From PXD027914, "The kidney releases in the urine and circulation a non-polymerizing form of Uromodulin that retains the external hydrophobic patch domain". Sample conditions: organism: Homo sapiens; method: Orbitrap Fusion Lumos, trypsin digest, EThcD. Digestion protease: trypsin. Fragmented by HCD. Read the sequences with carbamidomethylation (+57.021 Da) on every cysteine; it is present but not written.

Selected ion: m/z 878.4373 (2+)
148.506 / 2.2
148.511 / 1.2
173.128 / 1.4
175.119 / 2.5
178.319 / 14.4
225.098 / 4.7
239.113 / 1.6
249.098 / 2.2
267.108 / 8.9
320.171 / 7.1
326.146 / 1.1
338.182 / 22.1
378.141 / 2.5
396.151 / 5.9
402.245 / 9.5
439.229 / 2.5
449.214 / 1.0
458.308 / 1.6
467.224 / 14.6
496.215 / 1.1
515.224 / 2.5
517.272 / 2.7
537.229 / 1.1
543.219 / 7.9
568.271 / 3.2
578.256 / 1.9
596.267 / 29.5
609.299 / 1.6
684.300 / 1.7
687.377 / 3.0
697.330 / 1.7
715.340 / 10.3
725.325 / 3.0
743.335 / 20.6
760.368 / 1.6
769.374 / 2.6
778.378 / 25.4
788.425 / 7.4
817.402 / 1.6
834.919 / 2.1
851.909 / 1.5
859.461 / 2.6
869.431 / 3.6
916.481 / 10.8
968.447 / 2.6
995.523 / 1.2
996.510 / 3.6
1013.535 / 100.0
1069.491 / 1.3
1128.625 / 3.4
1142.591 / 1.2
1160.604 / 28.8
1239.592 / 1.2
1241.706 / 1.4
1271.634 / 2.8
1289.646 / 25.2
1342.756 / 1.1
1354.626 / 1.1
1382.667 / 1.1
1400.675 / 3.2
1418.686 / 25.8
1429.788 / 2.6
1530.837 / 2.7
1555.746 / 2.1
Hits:
  SLHEEFPGATGIDLNR: very high
Modifications: none
Share of listed intensity explained: 89%
Bond coverage: 13 of 15
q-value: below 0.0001
Order not shown by the fragments: G11-I12, L14-N15
Interpreted peaks:
148.506 / 2.2 [none]
148.511 / 1.2 [none]
173.128 / 1.4 [a2]
175.119 / 2.5 [y1]
178.319 / 14.4 [none]
225.098 / 4.7 [none]
239.113 / 1.6 [int HE-CO]
249.098 / 2.2 [int HE-H2O]
267.108 / 8.9 [int HE]
320.171 / 7.1 [b3-H2O]
326.146 / 1.1 [none]
338.182 / 22.1 [b3]
378.141 / 2.5 [int HEE-H2O]
396.151 / 5.9 [int HEE]
402.245 / 9.5 [y3]
439.229 / 2.5 [a4]
449.214 / 1.0 [none]
458.308 / 1.6 [none]
467.224 / 14.6 [b4]
496.215 / 1.1 [none]
515.224 / 2.5 [none]
517.272 / 2.7 [y4]
537.229 / 1.1 [none]
543.219 / 7.9 [int HEEF]
568.271 / 3.2 [a5]
578.256 / 1.9 [b5-H2O]
596.267 / 29.5 [b5]
609.299 / 1.6 [none]
684.300 / 1.7 [none]
687.377 / 3.0 [y6]
697.330 / 1.7 [none]
715.340 / 10.3 [a6]
725.325 / 3.0 [b6-H2O]
743.335 / 20.6 [b6]
760.368 / 1.6 [none]
769.374 / 2.6 [y14-H2O^2]
778.378 / 25.4 [y14^2]
788.425 / 7.4 [y7]
817.402 / 1.6 [none]
834.919 / 2.1 [y15^2]
851.909 / 1.5 [none]
859.461 / 2.6 [y8]
869.431 / 3.6 [prec-H2O^2]
916.481 / 10.8 [y9]
968.447 / 2.6 [b9]
995.523 / 1.2 [y10-H2O]
996.510 / 3.6 [y10-NH3]
1013.535 / 100.0 [y10]
1069.491 / 1.3 [b10]
1128.625 / 3.4 [none]
1142.591 / 1.2 [y11-H2O]
1160.604 / 28.8 [y11]
1239.592 / 1.2 [b12]
1241.706 / 1.4 [none]
1271.634 / 2.8 [y12-H2O]
1289.646 / 25.2 [y12]
1342.756 / 1.1 [none]
1354.626 / 1.1 [b13]
1382.667 / 1.1 [none]
1400.675 / 3.2 [y13-H2O]
1418.686 / 25.8 [y13]
1429.788 / 2.6 [none]
1530.837 / 2.7 [none]
1555.746 / 2.1 [y14]